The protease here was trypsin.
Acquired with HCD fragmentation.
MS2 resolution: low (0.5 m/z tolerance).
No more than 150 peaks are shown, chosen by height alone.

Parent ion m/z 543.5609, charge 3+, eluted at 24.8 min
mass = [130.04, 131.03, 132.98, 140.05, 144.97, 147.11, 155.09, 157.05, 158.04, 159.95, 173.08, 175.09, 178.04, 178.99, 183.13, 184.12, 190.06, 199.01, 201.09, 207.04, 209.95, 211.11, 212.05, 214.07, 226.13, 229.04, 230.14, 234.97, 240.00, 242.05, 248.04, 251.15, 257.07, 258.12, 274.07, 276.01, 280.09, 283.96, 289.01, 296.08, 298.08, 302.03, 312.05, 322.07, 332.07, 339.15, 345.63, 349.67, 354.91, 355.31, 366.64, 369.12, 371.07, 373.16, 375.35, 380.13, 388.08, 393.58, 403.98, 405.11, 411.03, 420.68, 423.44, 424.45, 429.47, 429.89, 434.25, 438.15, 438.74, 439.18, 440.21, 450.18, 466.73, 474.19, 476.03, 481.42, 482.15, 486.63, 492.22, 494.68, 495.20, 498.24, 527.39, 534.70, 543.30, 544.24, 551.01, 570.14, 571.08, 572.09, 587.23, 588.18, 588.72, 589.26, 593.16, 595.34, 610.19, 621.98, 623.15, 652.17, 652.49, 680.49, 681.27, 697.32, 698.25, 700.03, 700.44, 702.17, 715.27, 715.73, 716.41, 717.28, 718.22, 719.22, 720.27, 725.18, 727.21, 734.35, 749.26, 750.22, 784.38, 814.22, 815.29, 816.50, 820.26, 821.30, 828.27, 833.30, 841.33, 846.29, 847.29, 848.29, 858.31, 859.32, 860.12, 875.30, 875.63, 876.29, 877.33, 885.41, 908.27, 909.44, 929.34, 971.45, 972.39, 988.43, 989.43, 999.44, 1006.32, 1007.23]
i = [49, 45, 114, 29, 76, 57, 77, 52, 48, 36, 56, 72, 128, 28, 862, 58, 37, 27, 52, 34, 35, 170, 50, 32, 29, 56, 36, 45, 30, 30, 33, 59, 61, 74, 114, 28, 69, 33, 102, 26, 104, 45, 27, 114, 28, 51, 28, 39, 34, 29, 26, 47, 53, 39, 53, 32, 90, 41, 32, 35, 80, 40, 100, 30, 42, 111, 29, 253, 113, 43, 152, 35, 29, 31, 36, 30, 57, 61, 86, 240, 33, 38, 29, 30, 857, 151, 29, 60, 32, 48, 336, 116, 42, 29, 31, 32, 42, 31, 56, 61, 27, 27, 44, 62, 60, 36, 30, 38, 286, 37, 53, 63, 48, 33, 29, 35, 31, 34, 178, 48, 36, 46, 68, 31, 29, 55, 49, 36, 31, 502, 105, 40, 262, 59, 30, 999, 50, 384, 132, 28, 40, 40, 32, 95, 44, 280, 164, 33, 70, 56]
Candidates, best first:
* (+57.02)-DEAIHC(+57.02)PPC(+57.02)SEEK, moderate
* D(+57.02)EAIHC(+57.02)PPC(+57.02)SEEK, very low
Interpreted peaks (first sequence):
ion	m/z
y1	147.11
y3	405.11
y4	492.22
y5	652.17
y6	749.26
y7	846.29
y8	1006.32
b1	173.08
b2	302.03
b3	373.16
y3-NH3	388.08
y8-H2O	988.43
y8-H2O^2+	494.68
a2	274.07
y6 iso1	750.22
y7 iso1	847.29
y8-H2O iso1	989.43
y8 iso1	1007.23